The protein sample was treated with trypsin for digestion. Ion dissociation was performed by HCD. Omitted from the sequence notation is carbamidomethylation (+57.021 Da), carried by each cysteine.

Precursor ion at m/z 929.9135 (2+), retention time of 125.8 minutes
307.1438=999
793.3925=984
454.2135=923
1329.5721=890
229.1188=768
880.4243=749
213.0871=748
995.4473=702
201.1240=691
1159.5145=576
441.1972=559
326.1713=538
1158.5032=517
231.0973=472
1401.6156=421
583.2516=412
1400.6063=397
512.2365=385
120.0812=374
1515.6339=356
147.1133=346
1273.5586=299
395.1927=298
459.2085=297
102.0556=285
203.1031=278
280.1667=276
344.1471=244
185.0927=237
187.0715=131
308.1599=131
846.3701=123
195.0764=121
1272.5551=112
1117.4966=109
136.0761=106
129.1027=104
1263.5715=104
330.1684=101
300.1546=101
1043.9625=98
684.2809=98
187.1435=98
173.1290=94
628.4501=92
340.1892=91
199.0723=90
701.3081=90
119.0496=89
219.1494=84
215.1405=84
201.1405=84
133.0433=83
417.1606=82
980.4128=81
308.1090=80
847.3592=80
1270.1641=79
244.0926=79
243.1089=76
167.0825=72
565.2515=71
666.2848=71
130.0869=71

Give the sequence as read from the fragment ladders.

Neutral precursor mass: 1857.812 Da, from m/z 929.9135 at charge 2+.

From the C-terminus, the y series, with water plus one proton (19.018) as its origin:
y1 147.1133: +128.0955 = K
y2 307.1438: +160.0305 = C(+57.02)
y3 454.2135: +147.0697 = F
y4 583.2516: +129.0381 = E
y6 793.3925: +210.1409 = perhaps L/I + P (order unknown)
y7 880.4243: +87.0318 = S
y8 995.4473: +115.0230 = D
y9 1158.5032: +163.0559 = Y
y10 1272.5551: +114.0519 = N
y11 1329.5721: +57.0170 = G
y12 1400.6063: +71.0342 = A
y13 1515.6339: +115.0276 = D
Step from the last y ion to MH+: 343.19 = a gap of unknown composition

b series, read from the N-terminus, starting from a proton (1.007):
b2 231.0973: +230.0900 = perhaps E + T, or M + V (order unknown)
b4 459.2085: +228.1112 = perhaps D + L/I, or E + V, or M + P (order unknown)
b(n) 701.3081: +242.0996 = perhaps N + Q (order unknown)

Across the two ladders, b 231.0973 to the complement of y 1515.6339: 113.10 = L/I

Sequence with mass gaps: (230.0900 Da)LDAGNYDS(210.1409 Da)EFCK. Mass does not tell L from I, so L stands for either.

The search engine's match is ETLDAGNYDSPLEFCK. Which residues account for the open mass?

230.0900 Da is ET, whose residues add up to 230.090.
210.1409 Da is PL, whose residues add up to 210.137.
Whole peptide: calculated 1857.809 Da, measured 1857.812.

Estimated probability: 99%
Assigned peaks:
147.1133,y1
307.1438,y2
454.2135,y3
583.2516,y4
793.3925,y6
880.4243,y7
995.4473,y8
1158.5032,y9
1272.5551,y10
1329.5721,y11
1400.6063,y12
1515.6339,y13
231.0973,b2
459.2085,b4
701.3081,b7
129.1027,y1-H2O
130.0869,y1-NH3
565.2515,y4-H2O
213.0871,b2-H2O
326.1713,b3-H2O
441.1972,b4-H2O
512.2365,b5-H2O
684.2809,b7-NH3
846.3701,b8-H2O
847.3592,b8-NH3
102.0556,a1
203.1031,a2
167.0825,SP-H2O internal
185.0927,SP internal
187.0715,DA internal
187.1435,TL-CO internal
201.1240,LD-CO internal
215.1405,TL internal
229.1188,LD internal
243.1089,AGN internal
244.0926,DAG internal
300.1546,LDA internal
330.1684,TLD internal
340.1892,PLE internal
120.0812,Imm-F
133.0433,Imm-C(cam)
136.0761,Imm-Y
1159.5145,y9 13C
1401.6156,y12 13C